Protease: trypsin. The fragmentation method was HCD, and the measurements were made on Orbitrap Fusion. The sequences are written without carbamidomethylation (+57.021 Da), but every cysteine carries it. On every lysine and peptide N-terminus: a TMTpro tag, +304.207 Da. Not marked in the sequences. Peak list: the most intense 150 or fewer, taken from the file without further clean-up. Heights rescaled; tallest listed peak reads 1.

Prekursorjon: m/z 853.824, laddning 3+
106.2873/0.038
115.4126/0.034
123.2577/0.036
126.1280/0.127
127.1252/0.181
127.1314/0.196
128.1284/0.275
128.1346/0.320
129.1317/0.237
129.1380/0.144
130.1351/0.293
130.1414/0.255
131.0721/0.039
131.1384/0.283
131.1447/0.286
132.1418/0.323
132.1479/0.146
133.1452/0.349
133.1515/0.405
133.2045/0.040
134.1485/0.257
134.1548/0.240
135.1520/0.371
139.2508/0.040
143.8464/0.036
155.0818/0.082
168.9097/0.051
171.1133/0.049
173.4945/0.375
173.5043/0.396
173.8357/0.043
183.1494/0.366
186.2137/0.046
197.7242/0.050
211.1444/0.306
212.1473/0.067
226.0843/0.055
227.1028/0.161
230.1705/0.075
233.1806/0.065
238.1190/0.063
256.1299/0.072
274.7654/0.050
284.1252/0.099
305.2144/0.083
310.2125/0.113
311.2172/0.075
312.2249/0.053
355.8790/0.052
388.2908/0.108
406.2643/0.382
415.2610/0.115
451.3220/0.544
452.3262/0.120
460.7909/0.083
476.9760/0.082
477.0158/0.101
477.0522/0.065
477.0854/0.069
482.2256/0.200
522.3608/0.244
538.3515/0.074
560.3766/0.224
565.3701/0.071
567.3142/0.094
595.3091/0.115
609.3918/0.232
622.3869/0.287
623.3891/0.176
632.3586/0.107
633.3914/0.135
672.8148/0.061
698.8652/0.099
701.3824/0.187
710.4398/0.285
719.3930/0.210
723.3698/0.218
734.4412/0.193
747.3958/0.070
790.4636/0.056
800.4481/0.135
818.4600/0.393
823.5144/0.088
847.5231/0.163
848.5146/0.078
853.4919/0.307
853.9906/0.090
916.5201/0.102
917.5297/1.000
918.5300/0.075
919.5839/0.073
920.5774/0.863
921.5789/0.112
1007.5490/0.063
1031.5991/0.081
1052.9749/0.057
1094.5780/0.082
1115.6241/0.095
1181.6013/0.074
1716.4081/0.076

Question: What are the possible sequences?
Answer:
#1 TPESVVPTGPELQPLTSAK	almost certain, 99%

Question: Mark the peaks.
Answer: y1+ +K (451.3220), y2+ +A (522.3608), y3+ +S (609.3918), y4+ +T (710.4398), y6+ +PL (920.5774), y6++ (460.7909), b1+ +T (406.2643), b3+ +PE (632.3586), b4+ +S (719.3930), b5+ +V (818.4600), b6+ +V (917.5297), b8+ +PT (1115.6241), b4-H2O+ (701.3824), b5-H2O+ (800.4481), a5+ (790.4636), internal-GP (155.0818), internal-PL-CO (183.1494), internal-PL (211.1444), internal-PE (227.1028), internal-PTG-H2O (238.1190), internal-PTG (256.1299), internal-GPE (284.1252), internal-PTGPE (482.2256), internal-PTGPEL (595.3091), intact tag (305.2144), tag reporter (126.1280), tag reporter (127.1252), tag reporter (127.1314), tag reporter (128.1284), tag reporter (128.1346), tag reporter (129.1317), tag reporter (129.1380), tag reporter (130.1351), tag reporter (130.1414), tag reporter (131.1384), tag reporter (131.1447), tag reporter (132.1418), tag reporter (132.1479), tag reporter (133.1452), tag reporter (133.1515), tag reporter (134.1485), tag reporter (134.1548), tag reporter (135.1520), internal-PL M+1 (212.1473), y1+ M+1 (452.3262), b6+ M+1 (918.5300), y6+ M+1 (921.5789)

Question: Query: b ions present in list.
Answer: b1, b3, b4, b5, b6 and b8.

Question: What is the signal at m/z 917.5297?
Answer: m/z 917.5297 represents b6+, namely the first 6 residues (TPESVV), charge 1+.